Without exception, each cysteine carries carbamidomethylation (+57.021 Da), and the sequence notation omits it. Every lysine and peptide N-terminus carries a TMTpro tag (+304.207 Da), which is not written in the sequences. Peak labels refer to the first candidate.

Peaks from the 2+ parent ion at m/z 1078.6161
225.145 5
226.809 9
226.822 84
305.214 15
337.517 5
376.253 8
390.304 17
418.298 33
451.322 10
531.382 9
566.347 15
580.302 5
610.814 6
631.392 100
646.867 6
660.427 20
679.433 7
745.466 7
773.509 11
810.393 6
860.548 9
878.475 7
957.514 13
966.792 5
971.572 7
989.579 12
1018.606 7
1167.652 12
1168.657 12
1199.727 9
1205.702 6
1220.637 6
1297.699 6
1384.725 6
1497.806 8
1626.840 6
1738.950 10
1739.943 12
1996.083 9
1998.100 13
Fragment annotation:
mz,ion
305.214,tag ion
390.304,a1
418.298,b1
531.382,b2
631.392,y5
660.427,b3
773.509,b4
860.548,b5
957.514,y8
971.572,b6-H2O
989.579,b6
1167.652,y10
1168.657,y10 M+1
1199.727,b8
1738.950,y15
1739.943,y15 M+1
Top hit: IIELSEPIPNDPIVFR
Match confidence: 99%
Runners-up: none
Chemical formula: C94[13C]7H163N21[15N]2O28
Theoretical neutral mass: 2155.2213 Da
Intensity explained: 54%
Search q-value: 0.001
Observed mass: 2155.218 Da
Order not fixed by the main ion series: P7-I8, P9-D11, P12-R16

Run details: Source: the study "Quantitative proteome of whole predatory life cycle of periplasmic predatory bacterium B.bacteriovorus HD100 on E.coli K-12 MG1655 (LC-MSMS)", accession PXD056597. Source species: Bdellovibrio bacteriovorus HD100. The protease here was trypsin. Mass spectrometer: Orbitrap Fusion Lumos.